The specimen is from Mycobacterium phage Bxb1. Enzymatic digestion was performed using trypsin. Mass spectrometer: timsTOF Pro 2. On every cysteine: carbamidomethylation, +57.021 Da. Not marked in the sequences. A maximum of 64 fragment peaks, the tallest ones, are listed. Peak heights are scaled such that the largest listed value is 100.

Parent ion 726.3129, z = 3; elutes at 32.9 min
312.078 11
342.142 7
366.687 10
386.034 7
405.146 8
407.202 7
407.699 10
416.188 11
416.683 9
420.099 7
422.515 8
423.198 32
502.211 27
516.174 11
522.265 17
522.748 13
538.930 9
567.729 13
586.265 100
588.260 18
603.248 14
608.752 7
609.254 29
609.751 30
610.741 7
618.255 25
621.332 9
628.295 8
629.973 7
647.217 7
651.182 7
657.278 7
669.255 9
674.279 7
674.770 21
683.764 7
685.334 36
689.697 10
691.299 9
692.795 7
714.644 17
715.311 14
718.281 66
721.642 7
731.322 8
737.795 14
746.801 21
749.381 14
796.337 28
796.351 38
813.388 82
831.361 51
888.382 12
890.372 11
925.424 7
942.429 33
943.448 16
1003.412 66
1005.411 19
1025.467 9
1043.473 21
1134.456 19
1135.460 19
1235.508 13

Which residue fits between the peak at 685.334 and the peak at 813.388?
The match is glutamine (Q): gap 128.054, residue mass 128.059.

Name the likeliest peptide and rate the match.
RAEMDDIGDMTEQVYTM[Oxidation]R
Assignment confidence: confident

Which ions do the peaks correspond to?
  405.146 int. GDMT
  407.202 y6^2
  416.188 b7^2
  423.198 y3
  502.211 b9^2
  522.265 y4-CH4SO
  567.729 b10^2
  586.265 y4
  603.248 b5
  609.254 b11-H2O^2
  609.751 b11-NH3^2
  618.255 b11^2
  621.332 y5-CH4SO
  674.279 y17^3
  685.334 y5
  718.281 b6
  737.795 b13-H2O^2
  746.801 b13^2
  796.337 b14^2
  796.351 y6-NH3
  813.388 y6
  831.361 b7
  888.382 b8
  925.424 y7-NH3
  942.429 y7
  1003.412 b9
  1025.467 y8-H2O
  1043.473 y8
  1134.456 b10
  1135.460 b10 M+1
  1235.508 b11